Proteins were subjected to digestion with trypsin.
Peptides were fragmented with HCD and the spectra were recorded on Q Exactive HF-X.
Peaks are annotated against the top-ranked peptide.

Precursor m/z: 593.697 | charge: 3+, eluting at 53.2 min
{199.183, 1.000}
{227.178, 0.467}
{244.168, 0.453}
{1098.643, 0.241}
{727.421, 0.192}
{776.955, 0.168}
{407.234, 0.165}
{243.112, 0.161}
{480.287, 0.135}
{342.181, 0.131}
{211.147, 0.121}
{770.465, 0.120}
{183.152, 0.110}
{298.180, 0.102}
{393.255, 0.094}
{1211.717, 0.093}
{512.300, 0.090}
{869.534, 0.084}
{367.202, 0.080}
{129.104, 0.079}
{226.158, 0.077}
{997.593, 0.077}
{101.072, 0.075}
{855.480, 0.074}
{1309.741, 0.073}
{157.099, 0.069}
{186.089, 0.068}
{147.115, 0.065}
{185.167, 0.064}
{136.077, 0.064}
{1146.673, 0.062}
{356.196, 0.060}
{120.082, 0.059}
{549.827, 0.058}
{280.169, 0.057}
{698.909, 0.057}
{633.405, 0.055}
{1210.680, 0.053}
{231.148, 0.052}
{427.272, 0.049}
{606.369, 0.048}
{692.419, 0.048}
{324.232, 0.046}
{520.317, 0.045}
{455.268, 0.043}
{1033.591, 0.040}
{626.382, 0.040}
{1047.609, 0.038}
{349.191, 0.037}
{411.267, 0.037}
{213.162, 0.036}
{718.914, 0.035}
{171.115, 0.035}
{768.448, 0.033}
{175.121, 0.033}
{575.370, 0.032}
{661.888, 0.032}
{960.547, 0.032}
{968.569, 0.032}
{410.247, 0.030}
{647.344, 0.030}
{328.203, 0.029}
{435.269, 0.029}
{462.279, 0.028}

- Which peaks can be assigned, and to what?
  {"101.072": "Imm-Q", "129.104": "y1-H2O", "136.077": "Imm-Y", "147.115": "y1", "157.099": "int VG", "185.167": "int IV-CO", "186.089": "int GQ", "199.183": "a2", "213.162": "int IV", "226.158": "y2-H2O", "227.178": "b2", "243.112": "int GGQ", "244.168": "y2", "342.181": "int VGGQ", "356.196": "int GGQI", "407.234": "y3", "435.269": "y7 2+", "520.317": "y4", "549.827": "y9 2+", "606.369": "y10 2+", "633.405": "y5", "661.888": "y11-NH3 2+", "698.909": "y12 2+", "727.421": "y13 2+", "770.465": "y6", "776.955": "y14 2+", "869.534": "y7", "997.593": "y8", "1098.643": "y9", "1146.673": "b11"}

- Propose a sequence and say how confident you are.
  LIVGGQITQVHLLYPK
Match confidence: firm, 99%

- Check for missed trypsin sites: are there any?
  None were missed.

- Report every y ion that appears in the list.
  y1, y2, y3, y4, y5, y6, y7, y8, y9, y10, y12, y13 and y14.

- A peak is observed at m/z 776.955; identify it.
  m/z: 776.955 | Ion: y14 2+ | Description: the last 14 residues (VGGQITQVHLLYPK), charge 2+

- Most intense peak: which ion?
  The ion at m/z 199.183 is a2, corresponding to the first 2 residues (LI), charge 1+, minus CO.